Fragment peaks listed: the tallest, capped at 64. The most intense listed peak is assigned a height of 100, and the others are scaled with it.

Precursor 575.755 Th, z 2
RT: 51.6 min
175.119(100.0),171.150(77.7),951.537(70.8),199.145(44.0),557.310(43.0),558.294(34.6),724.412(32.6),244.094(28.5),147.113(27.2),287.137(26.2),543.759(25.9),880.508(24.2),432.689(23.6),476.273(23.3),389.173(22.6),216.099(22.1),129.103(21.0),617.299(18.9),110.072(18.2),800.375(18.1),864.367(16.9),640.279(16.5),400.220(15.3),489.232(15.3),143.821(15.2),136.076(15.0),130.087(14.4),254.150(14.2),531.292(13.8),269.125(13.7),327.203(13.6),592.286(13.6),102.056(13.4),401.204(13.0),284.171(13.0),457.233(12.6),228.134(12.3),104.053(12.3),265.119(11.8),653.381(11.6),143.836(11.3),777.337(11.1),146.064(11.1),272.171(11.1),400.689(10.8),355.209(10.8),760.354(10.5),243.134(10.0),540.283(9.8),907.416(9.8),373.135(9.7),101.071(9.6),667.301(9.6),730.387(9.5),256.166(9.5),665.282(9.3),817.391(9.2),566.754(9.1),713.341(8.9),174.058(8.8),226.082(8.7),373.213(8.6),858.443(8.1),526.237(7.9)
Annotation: 104.05 (Imm-M) | 110.07 (Imm-H) | 129.10 (y1-18) | 130.09 (y1-17) | 146.06 (a1) | 147.11 (y1) | 174.06 (b1) | 389.17 (y6^2) | 400.69 (y7-64^2) | 432.69 (y7^2) | 457.23 (y8-64^2) | 489.23 (y8^2) | 526.24 (y4) | 543.76 (precursor-64^2) | 566.75 (precursor-18^2) | 640.28 (y5) | 713.34 (y6-64) | 777.34 (y6) | 800.38 (y7-64) | 864.37 (y7)
Interpretation: (ac)-MLSHNTMM(ox)K
Probability: 50%
Alternatives: (ac)-MLSHNTM(ox)MK (confidence 45%)
Protein match: Myozenin-2 (MYOZ2, Q9NPC6)
Protein positions: 1-9
Protein's organism: Homo sapiens

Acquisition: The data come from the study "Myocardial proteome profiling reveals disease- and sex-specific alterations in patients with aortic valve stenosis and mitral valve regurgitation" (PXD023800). The sample under study is from Homo sapiens. The sample: run type: pooled QC; method: Q Exactive HF-X, label-free data-dependent acquisition, unfractionated. Digestion was done with trypsin. Fragmentation = HCD.